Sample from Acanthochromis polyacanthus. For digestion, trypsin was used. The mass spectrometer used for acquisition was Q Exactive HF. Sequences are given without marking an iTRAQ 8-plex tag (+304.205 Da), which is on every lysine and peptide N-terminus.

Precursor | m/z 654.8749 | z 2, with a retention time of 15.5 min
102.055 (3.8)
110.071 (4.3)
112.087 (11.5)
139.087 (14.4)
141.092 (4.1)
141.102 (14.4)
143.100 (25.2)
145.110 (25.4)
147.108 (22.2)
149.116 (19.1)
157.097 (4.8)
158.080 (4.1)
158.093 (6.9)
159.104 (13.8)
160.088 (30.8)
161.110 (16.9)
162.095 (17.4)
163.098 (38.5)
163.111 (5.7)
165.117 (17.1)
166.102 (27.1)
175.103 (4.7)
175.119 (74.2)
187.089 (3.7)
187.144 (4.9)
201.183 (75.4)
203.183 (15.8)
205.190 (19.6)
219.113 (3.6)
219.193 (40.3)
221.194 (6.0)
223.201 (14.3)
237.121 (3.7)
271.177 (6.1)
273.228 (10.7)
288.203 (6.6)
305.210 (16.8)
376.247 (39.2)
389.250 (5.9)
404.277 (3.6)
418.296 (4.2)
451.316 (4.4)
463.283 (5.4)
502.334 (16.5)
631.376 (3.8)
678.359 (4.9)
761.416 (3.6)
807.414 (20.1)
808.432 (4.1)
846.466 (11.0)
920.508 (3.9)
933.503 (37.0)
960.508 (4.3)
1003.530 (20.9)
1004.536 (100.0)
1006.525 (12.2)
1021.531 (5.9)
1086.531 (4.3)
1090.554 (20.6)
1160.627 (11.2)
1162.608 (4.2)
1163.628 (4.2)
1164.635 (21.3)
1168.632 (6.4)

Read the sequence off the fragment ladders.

For the precursor at m/z 654.8749 in charge state 2+, the neutral mass is 1307.735 Da.

y ladder, starting at 19.018 for water plus a proton, read from the C-terminus:
y1 175.119: +156.101 = R
y2 288.203: +113.084 = L/I
y3 389.250: +101.047 = T
y4 502.334: +113.084 = L/I
y5 631.376: +129.042 = E
y7 846.466: +215.090 = a gap that may be N + T, or Q + S (this step gives no order)
y8 933.503: +87.037 = S
Difference between MH+ and the last y ion: 375.24 = A with the terminal +304.21

b series, read from the N-terminus, beginning at a proton (1.007):
b1 376.247: +375.240 = A with the terminal +304.21
b2 463.283: +87.036 = S
b ion 807.414: +344.131 = a gap, left open
b ion 920.508: +113.094 = L/I
MH+ minus water minus the last b ion: 370.22 = a gap, left open

Reading, N- to C-terminus: AS(215.090 Da)ELTLR (unresolved stretches are given as masses). Read L as L or I.

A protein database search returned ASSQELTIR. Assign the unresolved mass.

SQ accounts for the 215.090 gap (calc. 215.091).
The whole peptide comes to 1307.735 Da, against 1307.735 measured.

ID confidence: secure
Fragment assignments:
y_1 175.12
b_1 376.25
y_8 933.50
b_7-H2O 1003.53
b_5 807.41
whole tag 305.21
y_4 502.33
imm. R-NH3 112.09
y_7 846.47
y_1-NH3 158.09
y_2 288.20
y_2-NH3 271.18
y_3 389.25
b_2 463.28
b_6 920.51
imm. E 102.06
y_5 631.38